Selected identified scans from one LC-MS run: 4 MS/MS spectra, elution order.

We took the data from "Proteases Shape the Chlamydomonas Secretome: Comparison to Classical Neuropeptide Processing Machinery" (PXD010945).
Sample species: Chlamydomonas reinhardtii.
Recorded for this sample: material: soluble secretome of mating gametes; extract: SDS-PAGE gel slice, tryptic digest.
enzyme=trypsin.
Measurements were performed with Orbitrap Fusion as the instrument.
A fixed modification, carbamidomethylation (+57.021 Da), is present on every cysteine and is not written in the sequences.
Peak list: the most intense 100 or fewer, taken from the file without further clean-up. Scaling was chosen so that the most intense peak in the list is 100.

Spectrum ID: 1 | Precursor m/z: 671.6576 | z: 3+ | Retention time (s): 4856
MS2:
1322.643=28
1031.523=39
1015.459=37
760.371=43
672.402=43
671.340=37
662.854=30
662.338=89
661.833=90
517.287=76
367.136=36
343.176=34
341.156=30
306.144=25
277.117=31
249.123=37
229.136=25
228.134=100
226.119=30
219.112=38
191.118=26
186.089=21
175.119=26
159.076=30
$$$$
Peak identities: 175.119 -> y1, 517.287 -> y4, 760.371 -> y7, 1031.523 -> y10, 1322.643 -> y13, 661.833 -> y13++, 159.076 -> b2, 306.144 -> b3, 343.176 -> y6-H2O++, 191.118 -> AF-CO internal, 219.112 -> AF internal, 226.119 -> QP internal, 249.123 -> FE-CO internal, 277.117 -> FE internal, 662.338 -> y13++ iso1
Call: SAFEAGQPGHGTLGADGVWR
Confidence: 90%
PTMs: none
Intensity explained: 64%
Bonds covered: 7 of 19
Protein's organism: Chlamydomonas reinhardtii
Neutral mass: 2011.951 Da

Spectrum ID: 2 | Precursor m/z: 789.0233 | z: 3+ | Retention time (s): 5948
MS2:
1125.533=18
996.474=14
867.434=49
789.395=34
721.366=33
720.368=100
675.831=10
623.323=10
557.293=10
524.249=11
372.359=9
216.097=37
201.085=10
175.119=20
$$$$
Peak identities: 175.119 -> y1, 524.249 -> y4, 623.323 -> y5, 720.368 -> y6, 867.434 -> y7, 996.474 -> y8, 1125.533 -> y9, 216.097 -> b2, 557.293 -> b5, 201.085 -> AE internal, 721.366 -> y6 iso1
Call: SQVLESM(ox)GYSAAEEFPVYADR
Confidence: 90%
PTMs: oxidation on M7
Intensity explained: 85%
Bonds covered: 9 of 20
Protein's organism: Chlamydomonas reinhardtii
Neutral mass: 2364.048 Da

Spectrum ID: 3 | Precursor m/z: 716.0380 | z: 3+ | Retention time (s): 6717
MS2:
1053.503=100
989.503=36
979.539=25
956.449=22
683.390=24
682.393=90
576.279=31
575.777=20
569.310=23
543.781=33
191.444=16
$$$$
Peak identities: 956.449 -> y8, 1053.503 -> y9, 575.777 -> y10++, 569.310 -> b5, 682.393 -> b6, 989.503 -> y9-CH4SO, 543.781 -> y10-CH4SO++
Call: LPNPFIIGSGPPGTNYQVM(ox)K
Confidence: 90%
PTMs: oxidation on M19
Intensity explained: 77%
Bonds covered: 5 of 19
Protein's organism: Chlamydomonas reinhardtii
Neutral mass: 2145.092 Da

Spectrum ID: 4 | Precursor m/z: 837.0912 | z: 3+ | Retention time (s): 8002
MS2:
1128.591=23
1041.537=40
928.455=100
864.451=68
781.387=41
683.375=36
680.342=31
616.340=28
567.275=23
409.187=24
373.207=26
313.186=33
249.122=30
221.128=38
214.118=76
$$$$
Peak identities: 409.187 -> y3, 680.342 -> y6, 781.387 -> y7, 928.455 -> y8, 1041.537 -> y9, 214.118 -> b2, 313.186 -> b3, 683.375 -> b7, 616.340 -> y6-CH4SO, 567.275 -> b6-NH3, 221.128 -> FT-CO internal, 249.122 -> FT internal, 373.207 -> TGTL internal
Call: VNVAEAVITDDNNLLFTGTLM(ox)SR
Confidence: 90%
PTMs: oxidation on M21
Intensity explained: 85%
Bonds covered: 8 of 22
Protein's organism: Chlamydomonas reinhardtii
Neutral mass: 2508.252 Da